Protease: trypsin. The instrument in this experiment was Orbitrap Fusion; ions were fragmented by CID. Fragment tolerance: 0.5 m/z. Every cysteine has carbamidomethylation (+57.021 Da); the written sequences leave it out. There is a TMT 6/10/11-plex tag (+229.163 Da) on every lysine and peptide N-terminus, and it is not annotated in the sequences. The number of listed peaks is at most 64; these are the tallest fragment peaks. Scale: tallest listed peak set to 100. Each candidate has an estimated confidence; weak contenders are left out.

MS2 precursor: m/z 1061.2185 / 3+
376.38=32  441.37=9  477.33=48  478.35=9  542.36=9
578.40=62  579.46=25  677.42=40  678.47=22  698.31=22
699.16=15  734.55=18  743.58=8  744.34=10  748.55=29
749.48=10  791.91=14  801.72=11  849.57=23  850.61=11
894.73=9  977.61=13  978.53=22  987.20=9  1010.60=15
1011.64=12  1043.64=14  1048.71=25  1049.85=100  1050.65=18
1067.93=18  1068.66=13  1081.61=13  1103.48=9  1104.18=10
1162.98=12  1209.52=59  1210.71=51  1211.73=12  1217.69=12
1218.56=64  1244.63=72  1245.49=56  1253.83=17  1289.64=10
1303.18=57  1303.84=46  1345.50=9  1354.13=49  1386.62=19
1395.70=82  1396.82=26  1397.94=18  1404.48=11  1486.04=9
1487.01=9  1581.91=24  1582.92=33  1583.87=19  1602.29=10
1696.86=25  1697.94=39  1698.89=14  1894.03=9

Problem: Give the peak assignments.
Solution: {"y_1": 376.38, "b_5++": 441.37, "y_2": 477.33, "y_2 M+1": 478.35, "y_3": 578.40, "y_3 M+1": 579.46, "y_4": 677.42, "y_4 M+1": 678.47, "b_4 or y_12-H2O++": 734.55, "y_12++": 743.58, "y_5": 748.55, "y_5 M+1": 749.48, "y_6": 849.57, "y_6 M+1": 850.61, "y_7": 977.61, "y_15-NH3++ or y_15-H2O++": 978.53, "y_15++": 987.20, "b_6": 1010.60, "b_6 M+1": 1011.64, "y_8": 1048.71, "b_15++": 1067.93, "b_7": 1081.61, "b_16++": 1103.48, "b_8": 1209.52, "b_8 M+1": 1210.71, "b_18++": 1217.69, "b_9": 1395.70, "b_9 M+1": 1396.82, "y_12": 1486.04, "y_12 M+1": 1487.01, "b_10": 1581.91, "b_11": 1696.86}

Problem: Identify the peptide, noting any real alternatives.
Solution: FNDQFEAQWWDPVQLAQTAVTTK - 0.99